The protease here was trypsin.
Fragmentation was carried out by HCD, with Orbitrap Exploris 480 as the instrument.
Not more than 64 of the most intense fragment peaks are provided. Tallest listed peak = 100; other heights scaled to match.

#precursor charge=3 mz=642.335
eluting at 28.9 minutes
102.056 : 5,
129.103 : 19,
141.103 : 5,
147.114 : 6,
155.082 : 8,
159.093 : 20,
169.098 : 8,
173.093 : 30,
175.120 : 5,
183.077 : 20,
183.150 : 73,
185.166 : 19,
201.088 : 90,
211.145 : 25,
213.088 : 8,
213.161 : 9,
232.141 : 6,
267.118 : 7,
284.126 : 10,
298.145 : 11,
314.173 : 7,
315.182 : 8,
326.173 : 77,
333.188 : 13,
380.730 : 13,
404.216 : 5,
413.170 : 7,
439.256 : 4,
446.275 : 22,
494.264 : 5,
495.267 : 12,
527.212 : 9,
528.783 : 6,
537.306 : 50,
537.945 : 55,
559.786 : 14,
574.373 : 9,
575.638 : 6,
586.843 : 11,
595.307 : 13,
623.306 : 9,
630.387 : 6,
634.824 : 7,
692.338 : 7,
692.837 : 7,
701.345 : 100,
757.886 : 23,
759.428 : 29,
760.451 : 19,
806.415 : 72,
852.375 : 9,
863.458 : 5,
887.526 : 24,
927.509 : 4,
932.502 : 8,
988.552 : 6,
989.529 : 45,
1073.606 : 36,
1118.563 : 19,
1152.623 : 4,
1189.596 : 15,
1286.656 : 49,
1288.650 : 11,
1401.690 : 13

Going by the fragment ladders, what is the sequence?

The neutral mass calculated from the precursor m/z 642.335 and charge 3+ is 1923.983 Da.

Here is the y series, read from the C-terminus and starting from water plus a proton (19.018):
y1 175.120: +156.102 = R
y2 232.141: +57.021 = G
y3 333.188: +101.047 = T
y4 446.275: +113.087 = L/I
y5 574.373: +128.098 = K
y6 760.451: +186.078 = W
y8 932.502: +172.051 = a gap that fits D + G (order open)
y9 989.529: +57.027 = G
y10 1118.563: +129.034 = E
y11 1189.596: +71.033 = A
y12 1286.656: +97.060 = P
y13 1401.690: +115.034 = D
Intact peptide (MH+) less the final y ion: 523.30 = a gap that this step does not resolve

b ions, from the N-terminus, starting at a proton (1.007):
b2 201.088: +200.081 = a gap that fits A + E, or C + P (order open)
b3 314.173: +113.085 = L/I

From b 314.173, y 1401.690 and the neutral mass: 210.13 = a gap that fits L/I + P (order open)

What the steps support is <200.081>L<210.13>DPAEG<172.051>WKLTGR; they leave the rest open. I and L are not distinguished.

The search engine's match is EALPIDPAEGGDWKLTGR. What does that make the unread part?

200.081 = EA (calculated 200.080)
210.13 = PI (calculated 210.137)
172.051 = GD (calculated 172.048)
Whole peptide: calculated 1923.969 Da, measured 1923.983.

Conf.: 99%
Annotated peaks:
a(1): 102.056
int(PA-CO): 141.103
imm. W: 159.093
int(PA): 169.098
a(2): 173.093
y(1): 175.120
b(2)-H2O: 183.077
int(LP-CO): 183.150
b(2): 201.088
int(LP): 211.145
int(DP): 213.088
y(2): 232.141
int(DPA): 284.126
b(3): 314.173
y(3)-H2O: 315.182
int(PID): 326.173
y(3): 333.188
y(6)++: 380.730
int(DPAE): 413.170
int(LPID): 439.256
y(4): 446.275
int(PIDPA): 494.264
y(9)++: 495.267
int(PAEGGD): 527.212
y(15)+++: 537.945
y(10)++: 559.786
y(5): 574.373
y(16)+++: 575.638
y(11)++: 595.307
int(PIDPAE): 623.306
y(12)-H2O++: 634.824
y(13)-H2O++: 692.338
y(13)-NH3++: 692.837
y(13)++: 701.345
y(14)++: 757.886
y(6): 760.451
y(15)++: 806.415
y(8): 932.502
y(9): 989.529
y(10): 1118.563
y(11): 1189.596
y(12): 1286.656
y(13): 1401.690